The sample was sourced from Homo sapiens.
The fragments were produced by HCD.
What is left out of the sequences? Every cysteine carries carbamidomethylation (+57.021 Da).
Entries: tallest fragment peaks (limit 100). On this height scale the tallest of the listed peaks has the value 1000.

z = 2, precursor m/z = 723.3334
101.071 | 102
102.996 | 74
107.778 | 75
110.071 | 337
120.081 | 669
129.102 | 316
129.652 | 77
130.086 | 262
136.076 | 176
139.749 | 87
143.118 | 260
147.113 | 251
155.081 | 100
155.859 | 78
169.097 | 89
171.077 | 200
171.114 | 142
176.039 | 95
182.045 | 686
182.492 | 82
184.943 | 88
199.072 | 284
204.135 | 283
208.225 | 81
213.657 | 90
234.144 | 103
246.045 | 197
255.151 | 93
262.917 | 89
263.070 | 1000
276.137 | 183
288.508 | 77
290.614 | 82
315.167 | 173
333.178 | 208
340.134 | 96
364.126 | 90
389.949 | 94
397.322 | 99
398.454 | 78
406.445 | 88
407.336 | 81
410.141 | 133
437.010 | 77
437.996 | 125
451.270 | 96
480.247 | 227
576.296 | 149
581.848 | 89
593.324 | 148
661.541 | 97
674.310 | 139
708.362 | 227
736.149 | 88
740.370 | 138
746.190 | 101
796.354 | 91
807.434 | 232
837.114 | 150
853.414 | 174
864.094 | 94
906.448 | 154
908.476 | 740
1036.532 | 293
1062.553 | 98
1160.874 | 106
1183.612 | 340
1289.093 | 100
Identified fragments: 147.113 = y1+ +K, 204.135 = y2+ +G, 333.178 = y3+ +E, 480.247 = y4+ +F, 593.324 = y5+ +L, 708.362 = y6+ +D, 807.434 = y7+ +V, 908.476 = y8+ +T, 1036.532 = y9+ +Q, 1183.612 = y10+ +F, 263.070 = b2+ +DM(ox), 410.141 = b3+ +F, 129.102 = y1-H2O+, 130.086 = y1-NH3+, 315.167 = y3-H2O+, 576.296 = y5-NH3+, 199.072 = b2-CH4SO+, 276.137 = FQ internal, 101.071 = imm(Q), 120.081 = imm(F)
Candidate: DM(ox)FQTVDLFEGK
Confidence: very strong, 99%
Monoisotopic mass: 1444.6544 Da
Error: -1.5 ppm
Protein's organism: Homo sapiens